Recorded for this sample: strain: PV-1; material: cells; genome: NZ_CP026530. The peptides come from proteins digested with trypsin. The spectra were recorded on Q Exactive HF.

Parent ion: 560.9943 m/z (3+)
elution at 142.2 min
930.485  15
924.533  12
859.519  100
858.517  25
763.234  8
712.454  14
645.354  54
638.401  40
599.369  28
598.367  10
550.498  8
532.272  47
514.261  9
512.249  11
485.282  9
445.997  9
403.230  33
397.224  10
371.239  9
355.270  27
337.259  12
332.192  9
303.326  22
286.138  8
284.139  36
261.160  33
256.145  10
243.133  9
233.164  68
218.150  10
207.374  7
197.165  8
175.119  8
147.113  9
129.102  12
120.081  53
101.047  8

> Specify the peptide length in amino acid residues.
15 residues in total.

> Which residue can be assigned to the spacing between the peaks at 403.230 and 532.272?
The spacing of 129.042 matches glutamate (E), whose residue mass is 129.043.

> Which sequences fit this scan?
KLLPWIDGLIEANAK (confident, 99%)

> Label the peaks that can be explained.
{"129.102": "y1-H2O", "147.113": "y1", "218.150": "y2", "286.138": "internal IDG", "332.192": "y3", "337.259": "b3-H2O", "355.270": "b3", "397.224": "internal LPW", "403.230": "y4", "512.249": "internal PWID", "514.261": "y5-H2O", "532.272": "y5", "638.401": "b5", "645.354": "y6", "930.485": "y9"}

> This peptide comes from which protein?
Fructose-bisphosphate aldolase (fbaA, B9L8T6, Nautilia profundicola), residues 112 to 126.